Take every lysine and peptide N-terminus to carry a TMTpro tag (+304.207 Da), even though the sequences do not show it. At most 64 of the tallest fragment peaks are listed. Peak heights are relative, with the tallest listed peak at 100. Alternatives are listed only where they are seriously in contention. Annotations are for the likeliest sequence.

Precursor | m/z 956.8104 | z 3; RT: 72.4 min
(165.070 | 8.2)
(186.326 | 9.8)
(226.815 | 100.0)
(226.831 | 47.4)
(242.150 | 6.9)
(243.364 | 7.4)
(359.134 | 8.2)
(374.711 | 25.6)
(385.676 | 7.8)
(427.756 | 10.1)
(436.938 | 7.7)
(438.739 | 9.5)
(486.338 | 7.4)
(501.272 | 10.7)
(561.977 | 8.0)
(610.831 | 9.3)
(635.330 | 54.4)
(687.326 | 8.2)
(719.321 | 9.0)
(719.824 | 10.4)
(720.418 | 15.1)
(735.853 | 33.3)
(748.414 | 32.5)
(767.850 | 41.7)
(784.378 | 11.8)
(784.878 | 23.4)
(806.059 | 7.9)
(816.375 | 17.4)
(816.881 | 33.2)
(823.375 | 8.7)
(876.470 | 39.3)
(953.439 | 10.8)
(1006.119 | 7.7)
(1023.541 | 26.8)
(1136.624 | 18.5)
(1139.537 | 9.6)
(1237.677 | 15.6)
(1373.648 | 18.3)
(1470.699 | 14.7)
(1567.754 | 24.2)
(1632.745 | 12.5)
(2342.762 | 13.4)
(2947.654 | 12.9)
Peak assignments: 953.44 [y7] | 719.32 [y11++] | 767.85 [y12++ +P] | 816.38 [y13++ +P] | 635.33 [b3 +NSE] | 748.41 [b4 +I] | 876.47 [b5 +Q] | 1023.54 [b6 +F] | 1136.62 [b7 +L] | 1237.68 [b8 +T] | 1139.54 [y9-CH4SO] | 1373.65 [y11-CH4SO] | 687.33 [y11-CH4SO++] | 1470.70 [y12-CH4SO] | 735.85 [y12-CH4SO++] | 1567.75 [y13-CH4SO] | 784.38 [y13-CH4SO++] | 720.42 [a4] | 719.82 [y11++ isotope] | 816.88 [y13++ isotope]
Proposed sequence: NSEIQFLTPPPHSYYEM(+15.99)IPER
Certainty: leaning, 80%
Also possible: NSEIQFLTPPPHSYYEM(+15.99)LPER, doubtful, 10%
I/L variants: identical fragment masses.

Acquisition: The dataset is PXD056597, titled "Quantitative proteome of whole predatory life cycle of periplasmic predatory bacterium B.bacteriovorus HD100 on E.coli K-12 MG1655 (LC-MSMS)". Organism of origin: Bdellovibrio bacteriovorus HD100. Recorded for this sample: strain: HD100 and K-12 MG1655; material: cell pellet; genotype: wild type; medium: Ca/HEPES buffer. The peptides come from proteins digested with trypsin. Mass spectrometer: Orbitrap Fusion Lumos.